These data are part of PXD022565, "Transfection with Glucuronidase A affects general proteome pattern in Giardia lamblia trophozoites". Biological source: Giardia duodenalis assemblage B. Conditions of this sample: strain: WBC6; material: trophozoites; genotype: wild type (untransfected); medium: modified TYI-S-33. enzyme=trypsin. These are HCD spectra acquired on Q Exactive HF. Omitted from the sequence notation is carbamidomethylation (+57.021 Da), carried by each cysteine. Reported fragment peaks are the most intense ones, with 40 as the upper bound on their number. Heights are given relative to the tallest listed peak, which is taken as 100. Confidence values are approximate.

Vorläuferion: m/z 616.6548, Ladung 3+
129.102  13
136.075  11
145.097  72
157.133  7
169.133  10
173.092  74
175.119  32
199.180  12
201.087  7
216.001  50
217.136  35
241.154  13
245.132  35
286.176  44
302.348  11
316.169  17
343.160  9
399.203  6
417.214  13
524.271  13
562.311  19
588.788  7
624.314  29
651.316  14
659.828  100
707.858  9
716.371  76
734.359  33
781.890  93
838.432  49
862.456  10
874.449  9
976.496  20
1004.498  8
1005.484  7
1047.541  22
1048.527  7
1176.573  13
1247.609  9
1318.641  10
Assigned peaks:
a2+ 145.097
b2+ 173.092
y1+ 175.119
int AE 201.087
int IM-CO 217.136
int IM 245.132
b3+ 286.176
int AIM 316.169
int AAEA 343.160
b4-H2O+ 399.203
b4+ 417.214
y9++ 524.271
y4+ 562.311
y10++ 588.788
y11++ 624.314
y12-NH3++ 651.316
y12++ 659.828
y13-NH3++ 707.858
y13++ 716.371
y6+ 734.359
y14++ 781.890
y15++ 838.432
y7+ 862.456
y8+ 976.496
y9+ 1047.541
y10+ 1176.573
y11+ 1247.609
y12+ 1318.641
Top hit: TAIMIAAEANKGDVCKR
Reliability: 0.99
Calculated monoisotopic mass: 1846.9393 Da | Precursor mass error: +1.7 ppm | Protein match: Axoneme-associated protein GASP-180 (QR46_0643, A0A132NZ22) | Species: Giardia duodenalis | Neutral mass: 1846.943 Da | Residues whose order the peaks leave open: T1-A2, G12-D13, V14-K16